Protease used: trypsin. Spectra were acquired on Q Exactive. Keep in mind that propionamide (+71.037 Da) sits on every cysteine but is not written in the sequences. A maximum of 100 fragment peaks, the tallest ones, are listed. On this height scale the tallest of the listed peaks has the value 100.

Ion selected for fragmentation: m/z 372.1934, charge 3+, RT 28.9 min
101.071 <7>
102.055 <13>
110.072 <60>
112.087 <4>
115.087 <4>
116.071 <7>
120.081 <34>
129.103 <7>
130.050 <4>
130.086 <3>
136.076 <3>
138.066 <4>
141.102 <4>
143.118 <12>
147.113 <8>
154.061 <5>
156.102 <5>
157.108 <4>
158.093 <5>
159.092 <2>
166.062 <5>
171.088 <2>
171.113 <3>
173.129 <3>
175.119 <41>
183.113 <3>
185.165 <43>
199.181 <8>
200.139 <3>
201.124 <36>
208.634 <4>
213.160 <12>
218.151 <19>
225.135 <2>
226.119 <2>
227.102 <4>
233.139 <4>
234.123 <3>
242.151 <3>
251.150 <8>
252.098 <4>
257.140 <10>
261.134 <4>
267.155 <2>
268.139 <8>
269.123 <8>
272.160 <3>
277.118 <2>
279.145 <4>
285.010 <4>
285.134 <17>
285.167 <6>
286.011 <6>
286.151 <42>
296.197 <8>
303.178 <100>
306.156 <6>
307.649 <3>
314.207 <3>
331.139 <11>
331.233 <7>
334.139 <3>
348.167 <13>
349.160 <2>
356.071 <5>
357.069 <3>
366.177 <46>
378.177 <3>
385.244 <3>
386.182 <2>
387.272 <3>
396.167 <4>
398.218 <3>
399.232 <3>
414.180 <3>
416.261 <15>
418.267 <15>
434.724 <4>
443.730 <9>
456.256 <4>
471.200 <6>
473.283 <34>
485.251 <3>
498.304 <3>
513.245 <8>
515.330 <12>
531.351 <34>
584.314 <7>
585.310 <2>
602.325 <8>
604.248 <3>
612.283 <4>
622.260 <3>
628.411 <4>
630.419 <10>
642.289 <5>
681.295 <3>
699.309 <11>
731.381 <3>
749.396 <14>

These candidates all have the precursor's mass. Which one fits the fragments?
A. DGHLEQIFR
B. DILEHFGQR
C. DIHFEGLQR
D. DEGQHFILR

Candidate C. Per candidate, the matched b and y ions number 1 for A, 3 for B, 12 for C and 2 for D.

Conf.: very high, 99%
Ion assignments:
y1 175.119
y2 303.178
y3 416.261
y3(2+) 208.634
y4 473.283
y5 602.325
y6 749.396
y7(2+) 443.730
b3 366.177
b4 513.245
b5 642.289
b6 699.309
y1-H2O 157.108
y1-NH3 158.093
y2-H2O 285.167
y2-NH3 286.151
y3-NH3 399.232
y4-NH3 456.256
y5-H2O 584.314
y6-H2O 731.381
y7-H2O(2+) 434.724
b3-H2O 348.167
b6-H2O 681.295
a2 201.124
a4 485.251
internal-GL-CO 143.118
internal-GL 171.113
internal-LQ 242.151
internal-IH 251.150
internal-HF-CO 257.140
internal-FE 277.118
internal-HF 285.134
internal-FEG 334.139
internal-HFE-H2O 396.167
internal-IHF 398.218
internal-HFE 414.180
internal-HFEG 471.200
Q immonium 101.071
E immonium 102.055
H immonium 110.072
R-NH3 immonium 112.087
F immonium 120.081